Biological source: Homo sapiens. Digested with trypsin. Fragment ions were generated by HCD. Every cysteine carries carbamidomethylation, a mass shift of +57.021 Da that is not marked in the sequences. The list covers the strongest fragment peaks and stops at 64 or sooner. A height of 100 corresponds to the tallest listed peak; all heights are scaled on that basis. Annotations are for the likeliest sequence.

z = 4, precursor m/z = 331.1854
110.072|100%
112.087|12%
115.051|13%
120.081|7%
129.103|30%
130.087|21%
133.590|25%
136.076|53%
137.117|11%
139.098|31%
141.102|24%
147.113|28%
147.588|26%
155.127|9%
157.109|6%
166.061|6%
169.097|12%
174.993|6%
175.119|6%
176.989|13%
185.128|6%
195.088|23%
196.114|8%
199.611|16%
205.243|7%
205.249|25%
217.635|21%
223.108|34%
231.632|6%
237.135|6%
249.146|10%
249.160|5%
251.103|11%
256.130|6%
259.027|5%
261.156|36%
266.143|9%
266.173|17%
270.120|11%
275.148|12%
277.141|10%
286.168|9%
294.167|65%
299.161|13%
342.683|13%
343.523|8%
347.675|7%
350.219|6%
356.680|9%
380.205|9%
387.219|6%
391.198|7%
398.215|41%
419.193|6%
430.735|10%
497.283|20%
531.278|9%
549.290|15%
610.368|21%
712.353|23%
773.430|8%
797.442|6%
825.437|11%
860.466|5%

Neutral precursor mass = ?
Computed: 1320.712 Da. Method: (m/z − 1.00728) × 4.

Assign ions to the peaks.
147.113 -> y1, 261.156 -> y3, 398.215 -> y4, 199.611 -> y4²⁺, 497.283 -> y5, 249.146 -> y5²⁺, 610.368 -> y6, 773.430 -> y7, 387.219 -> y7²⁺, 860.466 -> y8, 430.735 -> y8²⁺, 343.523 -> y10³⁺, 294.167 -> b2, 147.588 -> b2²⁺, 196.114 -> b3²⁺, 231.632 -> b4²⁺, 549.290 -> b5, 275.148 -> b5²⁺, 712.353 -> b6, 356.680 -> b6²⁺, 825.437 -> b7, 129.103 -> y1-H2O, 130.087 -> y1-NH3, 380.205 -> y4-H2O, 277.141 -> b2-NH3, 266.143 -> b5-H2O²⁺, 347.675 -> b6-H2O²⁺, 266.173 -> a2, 797.442 -> a7, 115.051 -> internal GG, 141.102 -> internal PA-CO, 169.097 -> internal PA, 195.088 -> internal HG, 223.108 -> internal SY-CO, 237.135 -> internal VH, 251.103 -> internal SY, 256.130 -> internal PAS, 350.219 -> internal LVH, 419.193 -> internal PASY, 110.072 -> imm(H), 112.087 -> imm(R-NH3), 136.076 -> imm(Y)

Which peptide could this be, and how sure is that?
RHPASYLVHGGK
Confidence: 99%

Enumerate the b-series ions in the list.
b2, b3, b4, b5, b6 and b7.